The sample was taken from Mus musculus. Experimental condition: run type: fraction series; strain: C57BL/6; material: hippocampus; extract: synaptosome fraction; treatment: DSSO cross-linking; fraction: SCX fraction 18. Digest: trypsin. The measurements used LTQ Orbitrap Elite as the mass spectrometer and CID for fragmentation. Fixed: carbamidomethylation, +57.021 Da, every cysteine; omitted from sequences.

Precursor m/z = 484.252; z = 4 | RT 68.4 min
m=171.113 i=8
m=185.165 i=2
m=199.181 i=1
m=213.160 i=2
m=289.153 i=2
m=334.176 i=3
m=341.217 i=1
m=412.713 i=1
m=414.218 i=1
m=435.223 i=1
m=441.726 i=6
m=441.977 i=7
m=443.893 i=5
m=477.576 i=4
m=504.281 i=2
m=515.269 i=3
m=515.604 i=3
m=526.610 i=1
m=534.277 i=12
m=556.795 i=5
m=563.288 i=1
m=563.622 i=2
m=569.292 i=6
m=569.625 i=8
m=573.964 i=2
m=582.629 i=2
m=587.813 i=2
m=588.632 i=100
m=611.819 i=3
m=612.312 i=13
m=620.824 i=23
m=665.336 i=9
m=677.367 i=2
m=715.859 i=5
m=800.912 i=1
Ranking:
1. VAYGITPENEHHLVAQR | 0.90
Chemical formula: C85H132N26O26; Intensity explained: 74%; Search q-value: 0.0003; Protein: Sodium-dependent noradrenaline transporter (Slc6a2, O55192); Protein's organism: Mus musculus
Fragment assignments:
m=171.113 i=8 b2
m=185.165 i=2 int. LV-CO
m=199.181 i=1 none
m=213.160 i=2 int. LV
m=289.153 i=2 none
m=334.176 i=3 b3
m=341.217 i=1 none
m=412.713 i=1 none
m=414.218 i=1 none
m=435.223 i=1 int. YGIT
m=441.726 i=6 y15^4+
m=441.977 i=7 y15^4+ iso1
m=443.893 i=5 y11^3+
m=477.576 i=4 y12^3+
m=504.281 i=2 b5
m=515.269 i=3 y13^3+
m=515.604 i=3 y13^3+ iso1
m=526.610 i=1 none
m=534.277 i=12 y14^3+
m=556.795 i=5 none
m=563.288 i=1 none
m=563.622 i=2 none
m=569.292 i=6 none
m=569.625 i=8 none
m=573.964 i=2 none
m=582.629 i=2 none
m=587.813 i=2 none
m=588.632 i=100 y15^3+
m=611.819 i=3 none
m=612.312 i=13 y16^3+
m=620.824 i=23 none
m=665.336 i=9 y11^2+
m=677.367 i=2 none
m=715.859 i=5 y12^2+
m=800.912 i=1 y14^2+